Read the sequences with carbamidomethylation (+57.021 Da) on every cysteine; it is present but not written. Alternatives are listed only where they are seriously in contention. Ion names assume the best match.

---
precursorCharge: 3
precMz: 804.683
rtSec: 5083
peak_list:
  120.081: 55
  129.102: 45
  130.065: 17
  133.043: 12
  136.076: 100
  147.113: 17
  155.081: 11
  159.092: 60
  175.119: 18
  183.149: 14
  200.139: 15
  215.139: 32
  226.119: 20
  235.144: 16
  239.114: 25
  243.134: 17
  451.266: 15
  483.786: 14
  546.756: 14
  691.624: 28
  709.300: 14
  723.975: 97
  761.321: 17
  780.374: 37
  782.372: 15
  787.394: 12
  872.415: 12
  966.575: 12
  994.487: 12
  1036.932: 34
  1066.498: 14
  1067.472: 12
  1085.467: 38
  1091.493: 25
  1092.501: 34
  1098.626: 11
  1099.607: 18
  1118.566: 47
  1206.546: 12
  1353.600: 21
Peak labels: 175.119 y1 +R, 780.374 y6, 1118.566 y10, 1036.932 y18^2, 691.624 y18^3, 1085.467 y19^2 +P, 723.975 y19^3, 243.134 b2 +LE, 215.139 a2, 226.119 internal APG, 120.081 immonium F, 133.043 immonium C(cam)
Possible peptides:
1. LEPPEAQMECAPGALPEMFTR plus a calcium ion in place of two protons (+37.947 Da), site not determined (prob. 40%)

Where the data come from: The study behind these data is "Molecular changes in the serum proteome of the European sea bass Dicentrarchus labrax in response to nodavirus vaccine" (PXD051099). Sample source (organism): Dicentrarchus labrax. Recorded for this sample: material: blood serum. The peptides result from digestion with trypsin. The experiment used Orbitrap Exploris 480 as its mass spectrometer.